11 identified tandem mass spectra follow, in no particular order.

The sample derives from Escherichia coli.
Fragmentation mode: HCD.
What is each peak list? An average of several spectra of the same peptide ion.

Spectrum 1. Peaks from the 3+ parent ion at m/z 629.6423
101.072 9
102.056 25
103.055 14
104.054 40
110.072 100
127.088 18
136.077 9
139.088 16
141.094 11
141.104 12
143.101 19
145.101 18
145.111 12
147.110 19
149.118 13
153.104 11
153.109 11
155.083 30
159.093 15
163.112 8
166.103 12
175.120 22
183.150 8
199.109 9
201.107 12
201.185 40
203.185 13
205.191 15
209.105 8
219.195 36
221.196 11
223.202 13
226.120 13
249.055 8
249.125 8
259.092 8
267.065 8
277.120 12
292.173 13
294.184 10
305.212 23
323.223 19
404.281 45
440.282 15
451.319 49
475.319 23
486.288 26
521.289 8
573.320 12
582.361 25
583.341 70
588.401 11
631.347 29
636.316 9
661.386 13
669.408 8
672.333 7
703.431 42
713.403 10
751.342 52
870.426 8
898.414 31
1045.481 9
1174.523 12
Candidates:
  (itraq8)-TN(deam)DDFFEMMK(itraq8) (confidence 0.99)
Calculated mass: 1885.9051 Da | Protein: Transcription termination factor Rho (rho, P0AG30) | Protein's organism: Escherichia coli
Peaks accounted for:
Imm-E: 102.056
Imm-M: 104.054
intact tag: 305.212
y(1): 451.319
b(2): 521.289
y(2): 582.361
b(3): 636.316
y(3): 713.403
b(4): 751.342
a(5): 870.426
b(5): 898.414
b(6): 1045.481
b(7): 1174.523

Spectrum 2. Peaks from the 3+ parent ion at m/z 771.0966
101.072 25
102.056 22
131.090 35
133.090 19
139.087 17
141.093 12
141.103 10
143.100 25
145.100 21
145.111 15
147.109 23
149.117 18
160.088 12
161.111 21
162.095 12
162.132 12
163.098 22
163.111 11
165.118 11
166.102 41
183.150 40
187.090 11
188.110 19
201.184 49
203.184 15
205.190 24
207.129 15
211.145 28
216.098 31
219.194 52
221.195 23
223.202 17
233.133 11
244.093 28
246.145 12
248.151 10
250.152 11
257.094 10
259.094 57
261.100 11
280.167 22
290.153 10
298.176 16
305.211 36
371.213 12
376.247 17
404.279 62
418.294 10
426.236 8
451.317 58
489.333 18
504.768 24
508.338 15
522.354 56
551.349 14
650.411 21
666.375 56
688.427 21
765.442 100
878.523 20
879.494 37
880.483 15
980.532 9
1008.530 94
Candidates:
  (itraq8)-VFDVNEPLSQIN(deam)QAK(itraq8) (confidence 0.99)
Calculated mass: 2310.2681 Da | Protein: Putative monooxygenase YdhR (ydhR, P0ACX3) | Protein's organism: Escherichia coli
Peaks accounted for:
Imm-Q: 101.072
Imm-E: 102.056
int. PLS-H2O: 280.167
int. PLS: 298.176
intact tag: 305.211
b(1): 404.279
int. PLSQ: 426.236
y(1): 451.317
y(2): 522.354
b(2): 551.349
y(3): 650.411
b(3): 666.375
b(4): 765.442
y(5): 878.523
a(6): 980.532
b(6): 1008.530

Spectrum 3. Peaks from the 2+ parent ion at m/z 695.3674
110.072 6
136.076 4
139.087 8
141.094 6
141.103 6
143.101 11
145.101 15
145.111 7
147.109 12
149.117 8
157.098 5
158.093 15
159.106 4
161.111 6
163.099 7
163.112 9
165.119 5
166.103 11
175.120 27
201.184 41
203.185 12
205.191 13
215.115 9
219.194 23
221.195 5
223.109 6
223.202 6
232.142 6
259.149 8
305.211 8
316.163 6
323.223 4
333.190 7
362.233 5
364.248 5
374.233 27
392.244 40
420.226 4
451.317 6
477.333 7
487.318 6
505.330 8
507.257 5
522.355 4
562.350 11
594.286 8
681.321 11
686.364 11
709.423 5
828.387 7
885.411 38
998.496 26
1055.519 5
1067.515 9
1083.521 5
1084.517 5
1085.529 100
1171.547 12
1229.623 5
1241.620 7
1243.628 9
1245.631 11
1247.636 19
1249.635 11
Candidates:
  (itraq8)-SIGFSSSSTGR (confidence 0.99)
Calculated mass: 1388.7203 Da | Protein: Pyrimidine/purine nucleoside phosphorylase (ppnP, P0C037) | Protein's organism: Escherichia coli
Peaks accounted for:
y(1)-NH3: 158.093
y(1): 175.120
y(2)-NH3: 215.115
y(2): 232.142
intact tag: 305.211
y(3)-NH3: 316.163
y(3): 333.190
a(1): 364.248
b(1): 392.244
y(4): 420.226
a(2): 477.333
b(2)-H2O: 487.318
b(2): 505.330
y(5): 507.257
b(3): 562.350
y(6): 594.286
y(7): 681.321
p-H2O 2+: 686.364
b(4): 709.423
y(8): 828.387
y(9): 885.411
y(10): 998.496

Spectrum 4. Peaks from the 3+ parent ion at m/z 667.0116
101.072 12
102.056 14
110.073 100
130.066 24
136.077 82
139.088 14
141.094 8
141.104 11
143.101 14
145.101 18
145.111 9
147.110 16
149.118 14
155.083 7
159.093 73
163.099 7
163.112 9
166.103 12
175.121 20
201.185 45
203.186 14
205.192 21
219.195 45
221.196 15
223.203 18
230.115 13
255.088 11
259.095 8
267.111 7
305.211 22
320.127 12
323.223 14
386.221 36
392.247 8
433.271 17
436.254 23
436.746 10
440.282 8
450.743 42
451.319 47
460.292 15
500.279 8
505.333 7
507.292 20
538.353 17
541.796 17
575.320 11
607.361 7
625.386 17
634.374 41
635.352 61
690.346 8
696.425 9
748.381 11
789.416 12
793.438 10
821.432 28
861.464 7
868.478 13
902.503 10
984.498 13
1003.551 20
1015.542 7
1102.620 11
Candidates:
  (itraq8)-MAQWYFGDASSK(itraq8) (confidence 0.99)
Calculated mass: 1998.0131 Da | Protein: Outer membrane protein W (ompW, P0A915) | Protein's organism: Escherichia coli
Peaks accounted for:
Imm-Q: 101.072
Imm-Y: 136.077
Imm-W: 159.093
intact tag: 305.211
int. FGD: 320.127
b(1): 436.254
y(1): 451.319
b(2): 507.292
y(2): 538.353
a(3): 607.361
y(3): 625.386
b(3): 635.352
y(4): 696.425
y(5)-H2O: 793.438
b(4): 821.432
y(6): 868.478
b(5): 984.498
y(7): 1015.542

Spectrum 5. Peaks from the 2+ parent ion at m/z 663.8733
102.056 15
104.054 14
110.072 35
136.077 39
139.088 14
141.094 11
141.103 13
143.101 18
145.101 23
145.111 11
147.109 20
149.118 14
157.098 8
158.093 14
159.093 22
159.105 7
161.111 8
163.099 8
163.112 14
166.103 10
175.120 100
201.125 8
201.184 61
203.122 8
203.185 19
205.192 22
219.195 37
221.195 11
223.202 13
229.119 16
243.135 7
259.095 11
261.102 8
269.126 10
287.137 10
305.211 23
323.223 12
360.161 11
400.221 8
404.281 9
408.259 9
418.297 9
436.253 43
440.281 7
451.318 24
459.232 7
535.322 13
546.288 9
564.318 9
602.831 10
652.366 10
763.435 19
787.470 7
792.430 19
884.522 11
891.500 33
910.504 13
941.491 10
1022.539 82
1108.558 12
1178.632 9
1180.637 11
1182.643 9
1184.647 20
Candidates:
  (itraq8)-MVEVFLER (confidence 0.99)
Calculated mass: 1325.7320 Da | Protein: Serine hydroxymethyltransferase (glyA, P0A825) | Protein's organism: Escherichia coli
Peaks accounted for:
Imm-E: 102.056
Imm-M: 104.054
y(1)-NH3: 158.093
y(1): 175.120
y(2)-NH3: 287.137
intact tag: 305.211
y(3)-NH3: 400.221
a(1): 408.259
b(1): 436.253
b(2): 535.322
y(4): 564.318
b(4): 763.435
y(6): 792.430
y(7): 891.500
b(5): 910.504

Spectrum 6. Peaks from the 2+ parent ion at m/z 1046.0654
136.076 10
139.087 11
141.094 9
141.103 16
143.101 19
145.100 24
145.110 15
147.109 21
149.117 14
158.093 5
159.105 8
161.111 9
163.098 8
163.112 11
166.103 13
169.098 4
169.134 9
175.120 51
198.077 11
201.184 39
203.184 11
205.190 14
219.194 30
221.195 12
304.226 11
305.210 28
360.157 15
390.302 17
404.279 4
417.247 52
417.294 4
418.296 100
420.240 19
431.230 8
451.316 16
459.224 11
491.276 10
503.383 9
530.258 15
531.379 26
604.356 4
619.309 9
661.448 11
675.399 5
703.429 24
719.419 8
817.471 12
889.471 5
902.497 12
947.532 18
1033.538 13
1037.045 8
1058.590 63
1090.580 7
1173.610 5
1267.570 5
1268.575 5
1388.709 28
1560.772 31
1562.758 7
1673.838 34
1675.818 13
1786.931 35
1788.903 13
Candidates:
  (itraq8)-LLGDNTDGVGLLSDLER (confidence 0.99)
Calculated mass: 2090.1162 Da | Protein: Shikimate dehydrogenase (NADP(+)) (aroE, P15770) | Protein's organism: Escherichia coli
Peaks accounted for:
y(1)-NH3: 158.093
y(1): 175.120
intact tag: 305.210
a(1): 390.302
y(3): 417.247
b(1): 418.296
a(2): 503.383
b(2): 531.379
y(5): 619.309
b(4): 703.429
b(5): 817.471
y(8): 902.497
b(7): 1033.538
p-H2O 2+: 1037.045
y(10): 1058.590
b(8): 1090.580
y(11): 1173.610
y(13): 1388.709
y(15): 1560.772
y(16): 1673.838

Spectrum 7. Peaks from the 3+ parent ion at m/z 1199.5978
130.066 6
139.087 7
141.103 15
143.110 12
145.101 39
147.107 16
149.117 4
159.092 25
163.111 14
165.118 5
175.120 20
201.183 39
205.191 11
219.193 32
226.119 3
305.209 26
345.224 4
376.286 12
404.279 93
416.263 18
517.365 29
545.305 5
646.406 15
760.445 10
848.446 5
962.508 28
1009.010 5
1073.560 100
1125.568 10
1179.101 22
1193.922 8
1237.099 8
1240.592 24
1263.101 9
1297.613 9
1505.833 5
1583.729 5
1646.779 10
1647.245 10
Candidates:
  (itraq8)-VIENSDYN(deam)GWVGC(cam)EYK(itraq8)PQTTTEAGLR (confidence 0.99)
Calculated mass: 3595.7714 Da | Protein: Hydroxypyruvate isomerase (hyi, P30147) | Protein's organism: Escherichia coli
Peaks accounted for:
Imm-W: 159.092
y(1): 175.120
int. PQ: 226.119
intact tag: 305.209
y(3): 345.224
a(1): 376.286
b(1): 404.279
y(4): 416.263
b(2): 517.365
y(5): 545.305
b(3): 646.406
b(4): 760.445
y(8): 848.446
b(6): 962.508
y(10): 1073.560
b(7): 1125.568
y(18) 2+: 1179.101
p-NH3 3+: 1193.922
b(8): 1240.592
b(9): 1297.613
y(11): 1505.833
b(24)-NH3 2+: 1646.779

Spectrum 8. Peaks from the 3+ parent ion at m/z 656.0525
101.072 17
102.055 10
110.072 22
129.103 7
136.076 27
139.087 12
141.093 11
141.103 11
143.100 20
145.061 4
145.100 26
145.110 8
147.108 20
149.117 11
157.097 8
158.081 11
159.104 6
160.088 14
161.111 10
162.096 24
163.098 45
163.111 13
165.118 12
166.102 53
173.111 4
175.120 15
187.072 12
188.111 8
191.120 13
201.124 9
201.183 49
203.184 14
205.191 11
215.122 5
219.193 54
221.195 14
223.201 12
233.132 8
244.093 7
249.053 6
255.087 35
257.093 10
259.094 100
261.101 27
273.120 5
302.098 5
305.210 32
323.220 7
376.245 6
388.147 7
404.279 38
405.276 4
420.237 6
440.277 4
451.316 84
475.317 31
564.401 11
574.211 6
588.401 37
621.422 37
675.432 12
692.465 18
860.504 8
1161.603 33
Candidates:
  (itraq8)-VAISGQDADLAGIK(itraq8) (confidence 0.99)
Calculated mass: 1965.1356 Da | Protein: D-xylose-binding periplasmic protein (xylF, P37387) | Protein's organism: Escherichia coli
Peaks accounted for:
Imm-Q: 101.072
int. SGQ: 273.120
int. DAD: 302.098
intact tag: 305.210
int. SGQD: 388.147
b(1): 404.279
b(1) iso1: 405.276
y(1): 451.316
b(2): 475.317
y(2): 564.401
b(3): 588.401
y(3): 621.422
b(4): 675.432
y(4): 692.465
b(6): 860.504
b(9): 1161.603

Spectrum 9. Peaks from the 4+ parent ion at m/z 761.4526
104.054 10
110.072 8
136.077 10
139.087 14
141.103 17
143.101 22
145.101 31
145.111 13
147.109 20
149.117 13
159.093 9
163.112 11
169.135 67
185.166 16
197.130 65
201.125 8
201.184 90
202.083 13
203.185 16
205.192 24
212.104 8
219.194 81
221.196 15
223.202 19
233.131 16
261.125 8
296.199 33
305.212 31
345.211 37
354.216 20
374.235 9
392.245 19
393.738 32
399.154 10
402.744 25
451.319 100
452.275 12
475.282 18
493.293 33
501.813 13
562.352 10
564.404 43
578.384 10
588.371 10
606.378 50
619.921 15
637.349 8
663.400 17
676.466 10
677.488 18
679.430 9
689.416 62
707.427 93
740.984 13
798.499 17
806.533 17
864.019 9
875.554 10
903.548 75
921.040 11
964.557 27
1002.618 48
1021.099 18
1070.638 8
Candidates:
  (itraq8)-STLTPVVISNMDEIK(itraq8)ELIK(itraq8) (confidence 0.99)
Calculated mass: 3041.7814 Da | Protein: PTS system glucose-specific EIIA component (crr, P69783) | Protein's organism: Escherichia coli
Peaks accounted for:
Imm-M: 104.054
int. PV-CO: 169.135
int. PV: 197.130
int. IS: 201.125
int. SN: 202.083
int. PVV: 296.199
intact tag: 305.212
b(1): 392.245
y(1): 451.319
b(2)-H2O: 475.282
b(2): 493.293
int. K(itraq8)E: 562.352
y(2): 564.404
a(3): 578.384
b(3)-H2O: 588.371
b(3): 606.378
y(5) 2+: 619.921
y(6) 2+: 676.466
y(3): 677.488
a(4): 679.430
b(4)-H2O: 689.416
b(4): 707.427
y(7) 2+: 740.984
y(8) 2+: 798.499
y(4): 806.533
y(9) 2+: 864.019
a(6): 875.554
b(6): 903.548
y(10) 2+: 921.040
y(11) 2+: 964.557
b(7): 1002.618
y(12) 2+: 1021.099
y(13) 2+: 1070.638

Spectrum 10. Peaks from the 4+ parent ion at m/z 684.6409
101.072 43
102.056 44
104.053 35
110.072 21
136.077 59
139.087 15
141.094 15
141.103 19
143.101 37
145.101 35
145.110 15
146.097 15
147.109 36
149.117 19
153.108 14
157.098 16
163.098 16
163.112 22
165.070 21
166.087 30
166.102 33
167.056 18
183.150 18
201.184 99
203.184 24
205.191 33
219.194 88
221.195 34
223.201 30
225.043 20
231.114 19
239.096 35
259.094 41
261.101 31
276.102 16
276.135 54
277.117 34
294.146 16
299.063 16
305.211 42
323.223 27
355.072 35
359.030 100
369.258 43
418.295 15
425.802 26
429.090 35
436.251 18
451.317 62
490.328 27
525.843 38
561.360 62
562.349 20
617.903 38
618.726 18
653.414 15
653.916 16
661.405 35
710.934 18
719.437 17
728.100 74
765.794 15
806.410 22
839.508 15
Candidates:
  (itraq8)-K(itraq8)IEAALADK(itraq8)EAELM(ox)QF (confidence 0.99)
Calculated mass: 2734.5343 Da | Protein: Ribosome-recycling factor (frr, P0A805) | Protein's organism: Escherichia coli
Peaks accounted for:
Imm-Q: 101.072
Imm-E: 102.056
Imm-M: 104.053
y(1): 166.087
y(2)-H2O: 276.135
y(2)-NH3: 277.117
y(2): 294.146
intact tag: 305.211
b(1) 2+: 369.258
b(2) 2+: 425.802
b(3) 2+: 490.328
b(4) 2+: 525.843
b(5) 2+: 561.360
b(6) 2+: 617.903
b(7) 2+: 653.414
b(7) 2+ iso1: 653.916
b(10) 3+: 661.405
b(8) 2+: 710.934
b(12) 3+: 728.100
b(13) 3+: 765.794

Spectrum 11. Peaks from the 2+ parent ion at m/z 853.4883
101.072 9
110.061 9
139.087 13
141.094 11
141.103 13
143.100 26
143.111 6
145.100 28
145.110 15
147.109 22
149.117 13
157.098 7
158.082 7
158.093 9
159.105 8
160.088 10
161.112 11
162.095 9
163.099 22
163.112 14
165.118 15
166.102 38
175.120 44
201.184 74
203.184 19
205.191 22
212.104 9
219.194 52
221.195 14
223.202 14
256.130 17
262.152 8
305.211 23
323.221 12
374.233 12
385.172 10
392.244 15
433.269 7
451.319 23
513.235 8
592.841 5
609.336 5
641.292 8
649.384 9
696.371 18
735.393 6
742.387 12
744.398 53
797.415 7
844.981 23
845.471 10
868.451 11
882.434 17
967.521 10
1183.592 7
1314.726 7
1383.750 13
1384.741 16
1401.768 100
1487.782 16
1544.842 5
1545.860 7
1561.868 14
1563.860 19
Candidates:
  (itraq8)-SK(itraq8)GESSLFSR (confidence 0.90)
Calculated mass: 1704.9620 Da | Protein: DNA-directed RNA polymerase subunit beta (rpoB, P0A8V2) | Protein's organism: Escherichia coli
Peaks accounted for:
y(1)-NH3: 158.093
y(1): 175.120
y(2): 262.152
intact tag: 305.211
b(1): 392.244
b(6) 2+: 592.841
y(5): 609.336
b(7) 2+: 649.384
y(6): 696.371
p-NH3 2+: 844.981
p-NH3 2+ iso1: 845.471
y(8): 882.434
y(9): 1314.726